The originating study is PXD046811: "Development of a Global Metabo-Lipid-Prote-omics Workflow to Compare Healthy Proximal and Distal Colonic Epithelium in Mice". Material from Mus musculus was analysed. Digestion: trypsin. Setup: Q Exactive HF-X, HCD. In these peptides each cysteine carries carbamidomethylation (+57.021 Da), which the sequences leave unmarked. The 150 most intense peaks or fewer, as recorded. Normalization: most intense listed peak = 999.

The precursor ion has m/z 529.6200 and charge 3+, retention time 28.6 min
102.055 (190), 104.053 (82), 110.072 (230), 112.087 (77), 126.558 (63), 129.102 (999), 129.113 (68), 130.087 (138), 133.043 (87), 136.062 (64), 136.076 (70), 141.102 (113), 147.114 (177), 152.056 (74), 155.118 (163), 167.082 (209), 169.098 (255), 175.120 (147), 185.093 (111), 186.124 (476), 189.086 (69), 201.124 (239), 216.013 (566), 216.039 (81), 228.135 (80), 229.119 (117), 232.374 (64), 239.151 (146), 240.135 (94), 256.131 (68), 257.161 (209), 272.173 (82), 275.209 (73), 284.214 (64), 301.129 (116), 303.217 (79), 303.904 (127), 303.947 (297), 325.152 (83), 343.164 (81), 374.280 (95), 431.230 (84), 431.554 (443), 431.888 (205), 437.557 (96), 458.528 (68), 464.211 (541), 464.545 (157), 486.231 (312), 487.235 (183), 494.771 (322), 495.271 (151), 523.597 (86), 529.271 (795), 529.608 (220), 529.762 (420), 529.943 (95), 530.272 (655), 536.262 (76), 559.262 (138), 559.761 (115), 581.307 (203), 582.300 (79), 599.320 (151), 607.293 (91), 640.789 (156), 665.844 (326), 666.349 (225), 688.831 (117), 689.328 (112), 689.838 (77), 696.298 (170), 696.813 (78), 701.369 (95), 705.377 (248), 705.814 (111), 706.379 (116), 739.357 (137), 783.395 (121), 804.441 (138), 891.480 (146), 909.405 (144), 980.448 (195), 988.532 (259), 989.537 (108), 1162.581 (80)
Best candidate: GKAPASSPSVSEDVKK
Certainty: almost certain, 99%
Other candidates: -
PTMs: none | Molecular formula: C67H115N19O25 | Explained intensity: 38% | Bond coverage: 10 of 15 | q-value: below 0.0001 | Protein match: Solute carrier family 4 (anion exchanger), member 1, adaptor protein (Slc4a1ap, E9PX68) | Residues: 33-48 | Precursor neutral mass: 1585.838 Da | Order not shown by the fragments: G1-K2, P4-A5, S11-D13
Peak labels: 102.055 Imm-E, 129.102 y1-H2O, 130.087 y1-NH3, 147.114 y1, 169.098 b2-NH3, 186.124 b2, 239.151 b3-H2O, 240.135 b3-NH3, 256.131 internal-PAS, 257.161 b3, 275.209 y2, 343.164 internal-PASS, 374.280 y3, 494.771 y9++, 495.271 y9++ isotope, 581.307 b7-H2O, 582.300 b7-NH3, 599.320 b7, 607.293 b13++, 665.844 y13++, 666.349 y13++ isotope, 701.369 y14++, 705.377 y6, 706.379 y6 isotope, 783.395 b9, 804.441 y7, 891.480 y8, 988.532 y9, 989.537 y9 isotope, 1162.581 y11